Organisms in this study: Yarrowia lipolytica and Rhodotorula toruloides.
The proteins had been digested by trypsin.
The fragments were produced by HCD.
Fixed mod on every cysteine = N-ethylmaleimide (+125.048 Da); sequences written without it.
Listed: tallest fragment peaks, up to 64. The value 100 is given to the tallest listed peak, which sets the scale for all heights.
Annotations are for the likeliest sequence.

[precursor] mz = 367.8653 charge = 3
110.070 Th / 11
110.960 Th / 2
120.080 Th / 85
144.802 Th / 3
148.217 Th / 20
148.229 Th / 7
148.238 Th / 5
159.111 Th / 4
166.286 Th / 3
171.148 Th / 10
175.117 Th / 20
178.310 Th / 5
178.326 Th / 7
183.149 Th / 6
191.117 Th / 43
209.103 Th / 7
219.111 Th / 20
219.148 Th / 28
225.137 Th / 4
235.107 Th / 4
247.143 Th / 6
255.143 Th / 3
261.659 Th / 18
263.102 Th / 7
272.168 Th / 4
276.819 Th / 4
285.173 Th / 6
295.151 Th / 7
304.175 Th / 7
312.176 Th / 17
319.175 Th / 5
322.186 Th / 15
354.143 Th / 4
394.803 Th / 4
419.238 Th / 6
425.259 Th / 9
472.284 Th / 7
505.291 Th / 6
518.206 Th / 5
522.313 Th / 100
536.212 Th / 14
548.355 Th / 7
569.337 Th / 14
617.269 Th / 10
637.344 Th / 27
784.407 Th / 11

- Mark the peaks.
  {"175.117": "y1", "312.176": "y2", "425.259": "y3", "522.313": "y4", "261.659": "y4 2+", "637.344": "y5", "319.175": "y5 2+", "784.407": "y6", "247.143": "b2", "295.151": "y2-NH3", "505.291": "y4-NH3", "219.148": "a2", "191.117": "int(FA-CO)", "219.111": "int(FA)", "235.107": "int(FD-CO)", "263.102": "int(FD)", "110.070": "imm H", "120.080": "imm F"}

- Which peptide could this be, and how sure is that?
  VFAFDPIHR
Estimated confidence: 99%

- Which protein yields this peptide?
  Proteophosphoglycan ppg4 (AAT19DRAFT_14366, A0A2T0ABF4, Rhodotorula toruloides), residues 237 to 245; it is shared, with other genes numbering 2.

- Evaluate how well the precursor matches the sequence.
  m/z calculated: 367.8662. Resulting error: -2.4 ppm.

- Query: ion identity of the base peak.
  What appears at m/z 522.313 is y4, namely the last 4 residues (PIHR), charge 1+.

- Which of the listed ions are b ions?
  b2.